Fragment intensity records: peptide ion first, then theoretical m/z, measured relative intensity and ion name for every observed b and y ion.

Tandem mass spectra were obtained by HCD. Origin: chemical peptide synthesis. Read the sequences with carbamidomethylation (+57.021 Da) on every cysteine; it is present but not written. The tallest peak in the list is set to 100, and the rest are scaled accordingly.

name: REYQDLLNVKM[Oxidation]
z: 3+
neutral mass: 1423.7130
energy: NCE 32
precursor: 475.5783
| mass/charge | Abundance | Ion |
| --- | --- | --- |
| 166.053 | 11 | y1 |
| 286.151 | 6 | b2 |
| 289.140 | 3 | b4 2+ |
| 294.148 | 26 | y2 |
| 346.654 | 2 | b5 2+ |
| 393.217 | 8 | y3 |
| 403.196 | 2 | b6 2+ |
| 449.214 | 15 | b3 |
| 507.260 | 23 | y4 |
| 577.273 | 11 | b4 |
| 620.344 | 20 | y5 |
| 692.300 | 100 | b5 |
| 805.384 | 25 | b6 |
| 848.455 | 1 | y7 |
| 918.468 | 2 | b7 |
| 1032.511 | 1 | b8 |

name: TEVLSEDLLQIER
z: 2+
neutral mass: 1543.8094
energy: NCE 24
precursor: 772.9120
| mass/charge | Abundance | Ion |
| --- | --- | --- |
| 175.119 | 10 | y1 |
| 231.098 | 95 | b2 |
| 304.162 | 19 | y2 |
| 330.166 | 100 | b3 |
| 417.246 | 21 | y3 |
| 443.250 | 22 | b4 |
| 530.282 | 7 | b5 |
| 545.304 | 33 | y4 |
| 551.791 | 2 | y9 2+ |
| 608.333 | 4 | y10 2+ |
| 657.867 | 12 | y11 2+ |
| 658.388 | 26 | y5 |
| 659.325 | 3 | b6 |
| 771.472 | 12 | y6 |
| 774.352 | 6 | b7 |
| 886.499 | 26 | y7 |
| 887.436 | 4 | b8 |
| 1000.520 | 4 | b9 |
| 1015.542 | 27 | y8 |
| 1102.574 | 85 | y9 |
| 1128.578 | 3 | b10 |
| 1215.658 | 48 | y10 |
| 1241.662 | 2 | b11 |
| 1314.726 | 18 | y11 |

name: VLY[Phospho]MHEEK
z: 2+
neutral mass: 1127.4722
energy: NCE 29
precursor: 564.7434
| mass/charge | Abundance | Ion |
| --- | --- | --- |
| 147.113 | 10 | y1 |
| 213.160 | 19 | b2 |
| 276.155 | 5 | y2 |
| 405.198 | 5 | y3 |
| 427.169 | 1 | b6 2+ |
| 456.189 | 17 | b3 |
| 458.667 | 11 | y6 2+ |
| 515.209 | 60 | y7 2+ |
| 542.257 | 15 | y4 |
| 673.297 | 20 | y5 |
| 724.289 | 5 | b5 |
| 853.331 | 6 | b6 |
| 916.327 | 100 | y6 |
| 982.374 | 5 | b7 |
| 1029.411 | 32 | y7 |

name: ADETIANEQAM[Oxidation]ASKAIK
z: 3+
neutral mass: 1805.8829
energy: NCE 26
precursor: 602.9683
| mass/charge | Abundance | Ion |
| --- | --- | --- |
| 147.113 | 5 | y1 |
| 187.071 | 33 | b2 |
| 260.197 | 2 | y2 |
| 316.114 | 11 | b3 |
| 417.162 | 10 | b4 |
| 418.239 | 1 | y8 2+ |
| 482.268 | 1 | y9 2+ |
| 530.246 | 5 | b5 |
| 546.790 | 6 | y10 2+ |
| 603.811 | 31 | y11 2+ |
| 617.398 | 2 | y6 |
| 639.330 | 100 | y12 2+ |
| 695.872 | 64 | y13 2+ |
| 738.835 | 1 | b14 2+ |
| 746.395 | 70 | y14 2+ |
| 764.433 | 3 | y7 |
| 810.917 | 52 | y15 2+ |
| 835.471 | 4 | y8 |
| 868.430 | 15 | y16 2+ |

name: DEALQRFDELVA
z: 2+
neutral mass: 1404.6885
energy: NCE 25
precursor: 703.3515
| mass/charge | Abundance | Ion |
| --- | --- | --- |
| 189.123 | 52 | y2 |
| 245.077 | 22 | b2 |
| 302.207 | 4 | y3 |
| 316.114 | 22 | b3 |
| 429.198 | 8 | b4 |
| 488.230 | 7 | b8 2+ |
| 552.751 | 91 | b9 2+ |
| 557.257 | 2 | b5 |
| 609.293 | 85 | b10 2+ |
| 658.828 | 14 | b11 2+ |
| 713.358 | 7 | b6 |
| 849.446 | 3 | y7 |
| 860.426 | 8 | b7 |
| 975.453 | 7 | b8 |
| 977.505 | 6 | y8 |
| 1090.589 | 3 | y9 |
| 1104.496 | 66 | b9 |
| 1161.626 | 3 | y10 |
| 1217.580 | 100 | b10 |

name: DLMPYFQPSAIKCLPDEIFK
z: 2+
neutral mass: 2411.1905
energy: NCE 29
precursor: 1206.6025
| mass/charge | Abundance | Ion |
| --- | --- | --- |
| 147.113 | 7 | y1 |
| 229.118 | 28 | b2 |
| 294.181 | 28 | y2 |
| 360.159 | 9 | b3 |
| 407.265 | 7 | y3 |
| 457.212 | 9 | b4 |
| 620.275 | 5 | b5 |
| 748.388 | 40 | y6 |
| 759.405 | 10 | y13 2+ |
| 767.343 | 12 | b6 |
| 823.435 | 7 | y14 2+ |
| 861.472 | 10 | y7 |
| 895.402 | 16 | b7 |
| 896.969 | 14 | y15 2+ |
| 978.500 | 3 | y16 2+ |
| 1003.474 | 3 | b17 2+ |
| 1021.502 | 16 | y8 |
| 1027.027 | 100 | y17 2+ |
| 1092.547 | 14 | y18 2+ |
| 1149.089 | 5 | y19 2+ |
| 1149.597 | 24 | y9 |
| 1262.681 | 9 | y10 |
| 1333.718 | 5 | y11 |
| 1420.750 | 5 | y12 |
| 1517.803 | 91 | y13 |
| 1645.862 | 10 | y14 |
| 1664.818 | 9 | b14 |
| 1792.930 | 5 | y15 |
| 1876.897 | 3 | b16 |
| 1955.994 | 3 | y16 |

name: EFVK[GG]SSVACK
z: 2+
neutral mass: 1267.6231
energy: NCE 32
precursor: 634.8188
| mass/charge | Abundance | Ion |
| --- | --- | --- |
| 147.113 | 17 | y1 |
| 277.118 | 29 | b2 |
| 307.143 | 36 | y2 |
| 376.187 | 5 | b3 |
| 378.181 | 33 | y3 |
| 447.229 | 17 | y7 2+ |
| 477.249 | 7 | y4 |
| 496.763 | 26 | y8 2+ |
| 564.281 | 26 | y5 |
| 570.298 | 4 | y9 2+ |
| 651.313 | 100 | y6 |
| 893.451 | 65 | y7 |
| 992.519 | 27 | y8 |

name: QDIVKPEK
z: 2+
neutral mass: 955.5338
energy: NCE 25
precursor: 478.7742
| mass/charge | Abundance | Ion |
| --- | --- | --- |
| 147.113 | 50 | y1 |
| 244.093 | 83 | b2 |
| 373.208 | 100 | y3 |
| 456.245 | 100 | b4 |
| 501.303 | 83 | y4 |
| 600.372 | 83 | y5 |
| 713.456 | 100 | y6 |
| 810.436 | 17 | b7 |

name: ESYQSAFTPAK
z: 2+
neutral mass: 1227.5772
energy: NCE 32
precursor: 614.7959
| mass/charge | Abundance | Ion |
| --- | --- | --- |
| 147.113 | 14 | y1 |
| 217.082 | 10 | b2 |
| 218.150 | 8 | y2 |
| 315.203 | 100 | y3 |
| 416.250 | 27 | y4 |
| 563.319 | 25 | y5 |
| 634.356 | 32 | y6 |
| 721.388 | 98 | y7 |
| 849.446 | 30 | y8 |
| 1012.510 | 16 | y9 |
| 1099.542 | 3 | y10 |